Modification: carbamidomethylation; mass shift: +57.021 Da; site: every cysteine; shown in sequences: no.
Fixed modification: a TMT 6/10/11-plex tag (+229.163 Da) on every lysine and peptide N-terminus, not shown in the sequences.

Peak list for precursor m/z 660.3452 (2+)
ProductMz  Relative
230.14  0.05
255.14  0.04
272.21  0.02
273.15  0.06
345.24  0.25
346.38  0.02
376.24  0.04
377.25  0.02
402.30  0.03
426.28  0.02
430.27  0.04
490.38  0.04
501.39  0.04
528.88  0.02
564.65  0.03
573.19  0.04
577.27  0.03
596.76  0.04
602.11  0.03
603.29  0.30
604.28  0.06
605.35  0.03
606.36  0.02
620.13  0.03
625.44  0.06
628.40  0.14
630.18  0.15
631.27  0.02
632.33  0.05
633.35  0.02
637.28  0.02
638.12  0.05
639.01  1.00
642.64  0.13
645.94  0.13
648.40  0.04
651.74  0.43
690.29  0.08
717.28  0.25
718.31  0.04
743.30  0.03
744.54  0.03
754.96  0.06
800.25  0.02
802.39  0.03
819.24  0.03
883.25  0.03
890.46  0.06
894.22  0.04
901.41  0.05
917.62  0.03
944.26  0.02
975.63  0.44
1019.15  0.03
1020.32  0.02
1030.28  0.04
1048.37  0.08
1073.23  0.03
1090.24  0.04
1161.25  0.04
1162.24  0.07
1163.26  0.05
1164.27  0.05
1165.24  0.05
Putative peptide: N(deam)GVTDLSMPR
Certainty: 99%
Chemical formula: C52[13C]4H95N14[15N]O19S
Theoretical neutral mass: 1318.6754 Da
Precursor error: +0.3 ppm
Share of listed intensity explained: 39%
Cleavages seen: 7 of 9
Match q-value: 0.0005
Protein: ADP-ribose glycohydrolase OARD1 (OARD1, Q9Y530)
Position in protein: 110-119
Observed mass: 1318.676 Da
Stretches of unproven order: T4-D5, P9-R10
Identified fragments: 255.14: y2-NH3, 272.21: y2, 345.24: b1, 402.30: b2, 490.38: y4, 501.39: b3, 603.29: y5, 604.28: y5+i, 651.74: prec-H2O²⁺, 717.28: b5, 819.24: y7, 901.41: y8-NH3, 917.62: b7, 975.63: y9, 1048.37: b8

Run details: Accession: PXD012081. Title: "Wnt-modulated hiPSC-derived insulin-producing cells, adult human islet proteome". Sample source (organism): Homo sapiens. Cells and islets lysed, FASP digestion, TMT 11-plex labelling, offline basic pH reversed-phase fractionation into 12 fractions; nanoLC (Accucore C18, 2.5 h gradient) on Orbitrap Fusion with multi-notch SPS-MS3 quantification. Sample conditions: run type: fraction series; material: hiPSC-derived pancreatic endocrine cells and adult pancreatic islets (mixed in TMT pool); extract: basic pH reversed-phase peptide fraction. Digestion of the proteins employed trypsin. MS/MS on Orbitrap Fusion, fragmentation by CID. Expect fragment mass errors of up to 0.5 m/z.